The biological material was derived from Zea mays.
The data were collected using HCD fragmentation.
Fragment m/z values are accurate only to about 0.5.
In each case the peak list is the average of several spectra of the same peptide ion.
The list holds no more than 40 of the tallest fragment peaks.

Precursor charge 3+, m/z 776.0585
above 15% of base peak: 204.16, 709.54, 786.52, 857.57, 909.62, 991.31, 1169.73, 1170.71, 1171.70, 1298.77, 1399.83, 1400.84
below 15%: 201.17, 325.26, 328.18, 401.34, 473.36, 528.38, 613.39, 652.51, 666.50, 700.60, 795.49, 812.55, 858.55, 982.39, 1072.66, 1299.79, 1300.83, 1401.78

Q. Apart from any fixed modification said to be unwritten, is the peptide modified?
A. Yes. The peptide carries the following: carbamidomethylation on C1.

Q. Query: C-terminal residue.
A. Arginine, R.

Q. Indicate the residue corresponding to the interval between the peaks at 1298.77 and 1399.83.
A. With a residue mass of 101.05, threonine (T) matches the gap of 101.06.

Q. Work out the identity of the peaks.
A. y3 +LLR 401.34; y3^2+ 201.17; y5 +HN 652.51; y8 +TVG 909.62; y9 +Y 1072.66; y10 +P 1169.73; y11 +E 1298.77; y12 +T 1399.83; y15^2+ +NSL 857.57; y18^2+ +PIG 991.31; b6 613.39; y18-18^2+ 982.39; b3-18 328.18; a2 204.16; a8 786.52; y12^2+ or b13-18^2+ 700.60; y6 or b13^2+ 709.54; y10 M+1 1170.71; y11 M+1 1299.79; y12 M+1 1400.84

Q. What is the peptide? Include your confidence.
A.
1) C(cam)ANPIGNSLTEPYTVGHNLLR | 99%

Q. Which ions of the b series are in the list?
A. b6.

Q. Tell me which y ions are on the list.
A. y3, y5, y8, y9, y10, y11, y12, y15 and y18.